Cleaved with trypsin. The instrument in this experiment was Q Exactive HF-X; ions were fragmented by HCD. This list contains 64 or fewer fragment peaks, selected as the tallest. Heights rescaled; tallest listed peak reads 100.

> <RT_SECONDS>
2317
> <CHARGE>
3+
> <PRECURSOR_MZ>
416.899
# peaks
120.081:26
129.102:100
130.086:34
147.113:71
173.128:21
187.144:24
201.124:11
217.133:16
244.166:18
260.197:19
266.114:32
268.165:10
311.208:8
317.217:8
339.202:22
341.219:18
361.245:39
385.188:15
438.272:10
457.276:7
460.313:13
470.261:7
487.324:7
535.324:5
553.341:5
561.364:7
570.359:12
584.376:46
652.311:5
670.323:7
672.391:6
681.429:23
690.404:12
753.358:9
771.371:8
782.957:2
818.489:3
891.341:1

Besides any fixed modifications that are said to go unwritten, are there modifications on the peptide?
Negative.

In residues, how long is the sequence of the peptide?
11 residues in total.

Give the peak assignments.
| m/z | ion |
|---|---|
| 147.113 | y1 |
| 260.197 | y2 |
| 361.245 | y3 |
| 460.313 | y4 |
| 561.364 | y5 |
| 690.404 | y6 |
| 129.102 | y1-H2O |
| 130.086 | y1-NH3 |
| 672.391 | y6-H2O |
| 266.114 | b3-H2O |
| 670.323 | b6-H2O |
| 771.371 | b7-H2O |
| 173.128 | internal TV-CO |
| 201.124 | internal TV |
| 120.081 | Imm-F |

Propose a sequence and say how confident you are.
EGPFKETVTLK [0.99]
Probably co-isolated: LKQSLPPGLAVK, 3+, precursor 417.60. Ions: y3 317.217, b4 457.276, y5 487.324, b5 570.359, y6 584.376, y7 681.429